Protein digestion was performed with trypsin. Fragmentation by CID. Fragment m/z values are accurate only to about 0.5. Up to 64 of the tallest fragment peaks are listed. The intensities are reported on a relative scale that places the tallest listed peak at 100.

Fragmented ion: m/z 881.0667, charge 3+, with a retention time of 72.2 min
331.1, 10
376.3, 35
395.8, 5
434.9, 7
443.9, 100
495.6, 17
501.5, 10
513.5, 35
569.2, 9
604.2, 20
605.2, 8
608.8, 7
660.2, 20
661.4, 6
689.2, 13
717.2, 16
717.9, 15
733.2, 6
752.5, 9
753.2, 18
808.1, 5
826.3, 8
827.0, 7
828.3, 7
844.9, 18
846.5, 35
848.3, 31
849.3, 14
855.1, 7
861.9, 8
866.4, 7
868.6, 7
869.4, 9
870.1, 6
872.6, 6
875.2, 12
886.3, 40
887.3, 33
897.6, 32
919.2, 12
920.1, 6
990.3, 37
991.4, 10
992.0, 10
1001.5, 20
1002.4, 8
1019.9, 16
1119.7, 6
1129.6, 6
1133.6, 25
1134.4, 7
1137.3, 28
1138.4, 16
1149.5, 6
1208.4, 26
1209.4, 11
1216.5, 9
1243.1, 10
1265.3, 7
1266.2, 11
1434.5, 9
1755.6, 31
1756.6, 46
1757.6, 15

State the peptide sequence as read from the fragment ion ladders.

With a charge of 3+, the precursor at m/z 881.0667 amounts to 2640.178 Da as a neutral molecule.

y ladder (C-terminus first), start = water + proton (19.018):
y1 376.3: +357.3 = K(+229.16)
y2 513.5: +137.2 = H
y3 660.2: +146.7 = F
y5 886.3: +226.1 = a gap consistent with E + P, or L/I + L/I
y6 1001.5: +115.2 = D
y7 1129.6: +128.1 = Q
y8 1216.5: +86.9 = S
Remainder from the last y ion to MH+: 1424.7 = a gap, not read here

b series, reading in from the N-terminus, initial value a proton (1.007):
b 604.2: +603.2 = a gap, not read here
b 733.2: +129.0 = E
b 848.3: +115.1 = D
b 919.2: +70.9 = A
b 990.3: +71.1 = A
b 1137.3: +147.0 = F
b 1208.4: +71.1 = A
b 1755.6: +547.2 = a gap, not read here

Between the cleavages of b 1208.4 and y 1216.5, by the precursor mass: 217.3 = a gap consistent with C(+57.02) + G

Combined: [603.2]EDAAFA[217.3]SQD[226.1]FHK[TMT6plex]. These steps give only the mass of each gap.

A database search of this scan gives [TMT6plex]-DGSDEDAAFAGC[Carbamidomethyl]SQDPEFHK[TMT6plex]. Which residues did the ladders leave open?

[TMT6plex]-DGSD weighs 603.270, for the gap of 603.2.
GC[Carbamidomethyl] weighs 217.052, for the gap of 217.3.
PE weighs 226.095, for the gap of 226.1.
The whole peptide comes to 2640.180 Da, against 2640.178 measured.

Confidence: 0.99
Interpreted peaks: 376.3 (y1); 513.5 (y2); 660.2 (y3); 886.3 (y5); 443.9 (y5++); 1001.5 (y6); 1129.6 (y7); 1216.5 (y8); 608.8 (y8++); 717.2 (y10++); 753.2 (y11++); 826.3 (y12++); 861.9 (y13++); 897.6 (y14++); 1019.9 (y16++); 604.2 (b4); 733.2 (b5); 848.3 (b6); 919.2 (b7); 990.3 (b8); 495.6 (b8++); 1137.3 (b9); 1208.4 (b10); 1755.6 (b15); 1133.6 (b19++); 869.4 (y5-NH3 or b15-H2O++); 875.2 (parent-H2O+++); 605.2 (b4 M+1); 661.4 (y3 M+1); 849.3 (b6 M+1); 920.1 (b7 M+1); 1002.4 (y6 M+1); 1138.4 (b9 M+1); 1209.4 (b10 M+1)